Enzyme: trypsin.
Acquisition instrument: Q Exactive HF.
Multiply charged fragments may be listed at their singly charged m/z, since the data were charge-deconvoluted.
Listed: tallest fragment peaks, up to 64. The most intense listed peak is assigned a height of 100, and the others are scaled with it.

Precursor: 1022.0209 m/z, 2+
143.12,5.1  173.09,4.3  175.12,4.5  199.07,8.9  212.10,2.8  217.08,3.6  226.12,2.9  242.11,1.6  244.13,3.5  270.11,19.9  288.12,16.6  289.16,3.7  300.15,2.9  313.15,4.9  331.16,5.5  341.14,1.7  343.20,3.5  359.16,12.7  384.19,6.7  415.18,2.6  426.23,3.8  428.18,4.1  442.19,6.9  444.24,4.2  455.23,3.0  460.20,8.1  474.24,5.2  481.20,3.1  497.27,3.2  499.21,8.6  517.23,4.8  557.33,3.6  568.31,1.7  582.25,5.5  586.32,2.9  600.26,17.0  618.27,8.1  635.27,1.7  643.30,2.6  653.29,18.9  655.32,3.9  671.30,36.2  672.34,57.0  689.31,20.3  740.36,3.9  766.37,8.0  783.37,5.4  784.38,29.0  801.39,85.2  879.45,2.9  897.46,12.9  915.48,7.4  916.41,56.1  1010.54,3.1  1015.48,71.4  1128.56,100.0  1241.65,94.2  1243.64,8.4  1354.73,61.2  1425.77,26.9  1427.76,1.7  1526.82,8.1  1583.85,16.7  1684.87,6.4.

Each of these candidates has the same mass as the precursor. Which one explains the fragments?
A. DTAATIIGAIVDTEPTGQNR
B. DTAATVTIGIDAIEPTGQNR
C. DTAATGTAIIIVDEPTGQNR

Answer: C, DTAATGTAIIIVDEPTGQNR. b and y ions that find a matching peak: 11 for A, 11 for B and 22 for C.

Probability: 0.99
Peak identities: 175.12 -> y1 +R; 289.16 -> y2 +N; 474.24 -> y4 +GQ; 672.34 -> y6 +PT; 801.39 -> y7 +E; 916.41 -> y8 +D; 1015.48 -> y9 +V; 1128.56 -> y10 +I; 1241.65 -> y11 +I; 1354.73 -> y12 +I; 1425.77 -> y13 +A; 1526.82 -> y14 +T; 1583.85 -> y15 +G; 1684.87 -> y16 +T; 217.08 -> b2 +DT; 288.12 -> b3 +A; 359.16 -> b4 +A; 460.20 -> b5 +T; 517.23 -> b6 +G; 618.27 -> b7 +T; 689.31 -> b8 +A; 915.48 -> b10 +II; 655.32 -> y6-NH3; 783.37 -> y7-H2O; 199.07 -> b2-H2O; 270.11 -> b3-H2O; 341.14 -> b4-H2O; 442.19 -> b5-H2O; 499.21 -> b6-H2O; 600.26 -> b7-H2O; 671.30 -> b8-H2O; 784.38 -> b9-H2O; 897.46 -> b10-H2O; 1010.54 -> b11-H2O; 331.16 -> a4; 173.09 -> int TA; 226.12 -> int TAA-H2O; 244.13 -> int TAA; 343.20 -> int GTAI; 384.19 -> int PTGQ